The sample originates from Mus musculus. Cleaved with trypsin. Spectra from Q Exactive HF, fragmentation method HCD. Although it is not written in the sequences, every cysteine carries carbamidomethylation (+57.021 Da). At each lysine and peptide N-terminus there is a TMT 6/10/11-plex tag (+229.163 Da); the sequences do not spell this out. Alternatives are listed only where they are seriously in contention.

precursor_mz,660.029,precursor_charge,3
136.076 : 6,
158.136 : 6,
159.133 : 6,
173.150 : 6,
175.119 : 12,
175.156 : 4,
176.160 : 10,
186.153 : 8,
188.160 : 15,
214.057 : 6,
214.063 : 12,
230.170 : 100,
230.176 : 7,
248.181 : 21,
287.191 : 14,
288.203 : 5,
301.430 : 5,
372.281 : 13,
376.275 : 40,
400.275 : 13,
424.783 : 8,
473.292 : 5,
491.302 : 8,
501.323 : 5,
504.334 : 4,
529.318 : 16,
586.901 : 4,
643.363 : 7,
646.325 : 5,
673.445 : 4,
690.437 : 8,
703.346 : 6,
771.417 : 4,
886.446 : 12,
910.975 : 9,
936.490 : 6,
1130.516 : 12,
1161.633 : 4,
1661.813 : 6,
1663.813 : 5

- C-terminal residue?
  Lysine (K).

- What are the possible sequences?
  GLENQDEDKDK
Certainty: 99%
Next best: none

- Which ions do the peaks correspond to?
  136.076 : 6 n/a,
158.136 : 6 n/a,
159.133 : 6 n/a,
173.150 : 6 n/a,
175.119 : 12 n/a,
175.156 : 4 n/a,
176.160 : 10 n/a,
186.153 : 8 n/a,
188.160 : 15 n/a,
214.057 : 6 n/a,
214.063 : 12 n/a,
230.170 : 100 cleaved tag,
230.176 : 7 n/a,
248.181 : 21 n/a,
287.191 : 14 b1,
288.203 : 5 n/a,
301.430 : 5 n/a,
372.281 : 13 a2,
376.275 : 40 y1,
400.275 : 13 b2,
424.783 : 8 y3^2,
473.292 : 5 y2-H2O,
491.302 : 8 y2,
501.323 : 5 a3,
504.334 : 4 n/a,
529.318 : 16 b3,
586.901 : 4 n/a,
643.363 : 7 b4,
646.325 : 5 n/a,
673.445 : 4 n/a,
690.437 : 8 n/a,
703.346 : 6 n/a,
771.417 : 4 b5,
886.446 : 12 b6,
910.975 : 9 n/a,
936.490 : 6 n/a,
1130.516 : 12 b8,
1161.633 : 4 n/a,
1661.813 : 6 n/a,
1663.813 : 5 n/a

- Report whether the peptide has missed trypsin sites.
  The number of missed sites is 1: after K9.

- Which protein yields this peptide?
  Centrosomal protein of 97 kDa (Cep97, Q9CZ62), residues 439 to 449; the same sequence is also encoded elsewhere (other genes: 1).

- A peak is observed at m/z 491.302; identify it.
  Peak m/z 491.302 -> y2: the last 2 residues (DK), charge 1+.

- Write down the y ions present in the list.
  y1, y2 and y3.